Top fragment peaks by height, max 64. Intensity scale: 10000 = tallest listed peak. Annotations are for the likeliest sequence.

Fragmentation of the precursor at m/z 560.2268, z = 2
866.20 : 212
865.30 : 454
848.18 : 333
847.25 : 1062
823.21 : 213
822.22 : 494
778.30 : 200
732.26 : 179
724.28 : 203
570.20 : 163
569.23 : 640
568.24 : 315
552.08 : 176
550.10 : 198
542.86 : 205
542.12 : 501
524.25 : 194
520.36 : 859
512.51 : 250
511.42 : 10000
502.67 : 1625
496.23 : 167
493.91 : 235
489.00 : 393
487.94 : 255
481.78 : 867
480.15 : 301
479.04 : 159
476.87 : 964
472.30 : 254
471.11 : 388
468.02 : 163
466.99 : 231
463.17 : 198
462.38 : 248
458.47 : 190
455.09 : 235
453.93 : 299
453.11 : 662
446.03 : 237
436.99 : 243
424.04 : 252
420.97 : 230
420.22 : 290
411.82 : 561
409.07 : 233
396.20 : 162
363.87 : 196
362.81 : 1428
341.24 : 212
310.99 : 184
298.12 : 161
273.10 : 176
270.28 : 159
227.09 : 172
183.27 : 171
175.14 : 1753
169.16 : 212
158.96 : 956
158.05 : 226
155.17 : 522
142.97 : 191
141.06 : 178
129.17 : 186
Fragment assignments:
175.14 → y1
453.11 → y3
568.24 → y4
724.28 → y5
362.81 → y5(2+)
420.22 → y6(2+)
476.87 → y7(2+)
158.05 → y1-NH3
298.12 → b3-H3PO4
569.23 → b5-H3PO4
732.26 → b6-H3PO4
847.25 → b7-H3PO4
511.42 → precursor-H3PO4(2+)
570.20 → b5-H3PO4 M+1
848.18 → b7-H3PO4 M+1
Ranking:
- S(ph)IDRDYDR, probability 0.99
Modified residues: phosphorylation on S1
Chemical formula: C42H67N14O20P
Calculated mass: 1118.4394 Da
Precursor error: -0.3 ppm
Share of listed intensity explained: 54%
Protein: Tight junction protein 2 (Tjp2, Q9Z0U1)
Measured neutral mass: 1118.439 Da

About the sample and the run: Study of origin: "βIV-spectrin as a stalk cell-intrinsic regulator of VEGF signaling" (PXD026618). The specimen is from Mus musculus. Analysis was carried out on Orbitrap Fusion Lumos. Low-resolution MS/MS; allow 0.5 m/z on fragment masses.